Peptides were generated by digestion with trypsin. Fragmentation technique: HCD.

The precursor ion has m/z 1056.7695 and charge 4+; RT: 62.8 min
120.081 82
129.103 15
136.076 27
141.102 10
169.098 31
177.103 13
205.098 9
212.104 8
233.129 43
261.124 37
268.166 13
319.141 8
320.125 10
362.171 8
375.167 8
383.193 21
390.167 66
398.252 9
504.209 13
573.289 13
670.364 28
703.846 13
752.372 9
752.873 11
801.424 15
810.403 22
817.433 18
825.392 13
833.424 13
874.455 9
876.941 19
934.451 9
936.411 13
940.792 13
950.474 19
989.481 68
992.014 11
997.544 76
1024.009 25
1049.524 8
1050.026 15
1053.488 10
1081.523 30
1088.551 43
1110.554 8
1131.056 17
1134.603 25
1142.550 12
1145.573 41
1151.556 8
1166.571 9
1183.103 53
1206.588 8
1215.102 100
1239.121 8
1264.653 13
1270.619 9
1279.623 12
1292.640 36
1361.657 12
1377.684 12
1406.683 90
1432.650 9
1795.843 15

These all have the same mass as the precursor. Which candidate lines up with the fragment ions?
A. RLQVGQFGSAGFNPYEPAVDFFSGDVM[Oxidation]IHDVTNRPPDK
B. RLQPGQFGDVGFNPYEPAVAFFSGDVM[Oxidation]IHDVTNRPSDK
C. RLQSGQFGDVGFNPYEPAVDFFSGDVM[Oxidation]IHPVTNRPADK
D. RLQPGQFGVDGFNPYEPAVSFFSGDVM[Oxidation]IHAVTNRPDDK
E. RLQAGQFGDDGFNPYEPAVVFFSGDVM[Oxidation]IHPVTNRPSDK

C, that is, RLQSGQFGDVGFNPYEPAVDFFSGDVM[Oxidation]IHPVTNRPADK.

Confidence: 0.99
Labelled peaks:
m/z 120.08: F immonium
m/z 129.10: y1-H2O
m/z 136.08: Y immonium
m/z 141.10: int. PA-CO
m/z 169.10: int. PA
m/z 177.10: int. FG-CO
m/z 205.10: int. FG
m/z 212.10: int. NP
m/z 233.13: int. PY-CO
m/z 261.12: int. PY
m/z 268.17: int. PAV
m/z 319.14: int. GFN
m/z 320.13: int. FGD
m/z 362.17: int. VDF
m/z 375.17: int. NPY
m/z 383.19: int. PAVD
m/z 390.17: int. PYE
m/z 398.25: b3
m/z 504.21: int. NPYE
m/z 573.29: b11++
m/z 670.36: b6
m/z 703.85: b13++
m/z 752.37: b14++
m/z 752.87: b14++ isotope
m/z 801.42: y7
m/z 810.40: y22+++
m/z 817.43: b7
m/z 825.39: b15-NH3++
m/z 833.42: y15++
m/z 874.46: b8
m/z 876.94: y16++
m/z 950.47: y17++
m/z 989.48: b9
m/z 992.01: y18-CH4SO++
m/z 997.54: y9
m/z 1024.01: y18++
m/z 1049.52: y19-CH4SO++
m/z 1050.03: y19-CH4SO++ isotope
m/z 1081.52: y19++
m/z 1088.55: b10
m/z 1131.06: y20++
m/z 1134.60: y10
m/z 1145.57: b11
m/z 1166.57: y21++
m/z 1183.10: y22-CH4SO++
m/z 1206.59: y22-NH3++
m/z 1215.10: y22++
m/z 1264.65: a12
m/z 1270.62: y23-H2O++
m/z 1279.62: y23++
m/z 1292.64: b12
m/z 1406.68: b13
m/z 1795.84: b16